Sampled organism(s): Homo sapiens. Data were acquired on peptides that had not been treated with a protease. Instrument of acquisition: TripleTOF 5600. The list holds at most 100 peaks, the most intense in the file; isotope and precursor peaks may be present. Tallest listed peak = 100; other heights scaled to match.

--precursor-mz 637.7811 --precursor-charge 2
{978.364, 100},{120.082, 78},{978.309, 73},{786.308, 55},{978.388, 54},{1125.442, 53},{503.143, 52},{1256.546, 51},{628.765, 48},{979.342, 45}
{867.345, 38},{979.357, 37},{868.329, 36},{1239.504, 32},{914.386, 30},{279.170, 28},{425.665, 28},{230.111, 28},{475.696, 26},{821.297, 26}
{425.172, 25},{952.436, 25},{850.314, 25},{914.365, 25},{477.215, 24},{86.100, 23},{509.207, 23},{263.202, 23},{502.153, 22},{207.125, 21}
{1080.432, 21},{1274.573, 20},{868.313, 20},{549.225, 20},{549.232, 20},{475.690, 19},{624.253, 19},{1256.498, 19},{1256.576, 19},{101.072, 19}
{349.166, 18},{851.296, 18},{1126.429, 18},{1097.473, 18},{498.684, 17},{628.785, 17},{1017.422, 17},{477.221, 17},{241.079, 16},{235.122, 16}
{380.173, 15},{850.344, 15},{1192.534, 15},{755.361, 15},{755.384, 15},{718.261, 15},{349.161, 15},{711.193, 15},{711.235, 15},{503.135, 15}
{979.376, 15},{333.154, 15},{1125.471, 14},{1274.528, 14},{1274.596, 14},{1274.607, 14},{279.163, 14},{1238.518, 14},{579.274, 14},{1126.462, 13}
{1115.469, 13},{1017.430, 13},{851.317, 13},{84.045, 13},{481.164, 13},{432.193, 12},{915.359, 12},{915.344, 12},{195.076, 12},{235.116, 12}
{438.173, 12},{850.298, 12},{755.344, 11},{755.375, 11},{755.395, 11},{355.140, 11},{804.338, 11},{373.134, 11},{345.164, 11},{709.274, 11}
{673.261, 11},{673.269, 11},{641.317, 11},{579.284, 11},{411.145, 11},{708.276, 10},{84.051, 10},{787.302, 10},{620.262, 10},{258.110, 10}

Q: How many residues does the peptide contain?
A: Residue count: 10.

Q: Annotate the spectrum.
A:
  279.170 y2
  755.384 y6
  1017.430 y8
  258.110 b2
  373.134 b3
  868.329 b7
  241.079 b2-NH3
  502.153 b4-H2O
  503.143 b4-NH3
  850.314 b7-H2O
  851.296 b7-NH3
  425.665 b7-H2O++
  978.364 b8-H2O
  979.342 b8-NH3
  1125.442 b9-H2O
  1126.429 b9-NH3
  101.072 a1
  230.111 a2
  628.765 p-H2O++
  349.161 internal PHN
  477.221 internal PHNQ
  84.045 imm E-H2O
  120.082 imm F
  851.317 b7-H2O 13C

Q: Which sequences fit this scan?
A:
* QEDM[+15.9949]PHNQFI (near certain)

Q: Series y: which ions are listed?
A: y2, y6 and y8.

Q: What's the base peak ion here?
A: The peak at m/z 978.364 is the ion b8-H2O, which here means the first 8 residues (QEDMPHNQ), charge 1+ after loss of water.

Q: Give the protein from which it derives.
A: Lysosomal-associated transmembrane protein 5 (LAPTM5, Q13571), residues 176 to 185.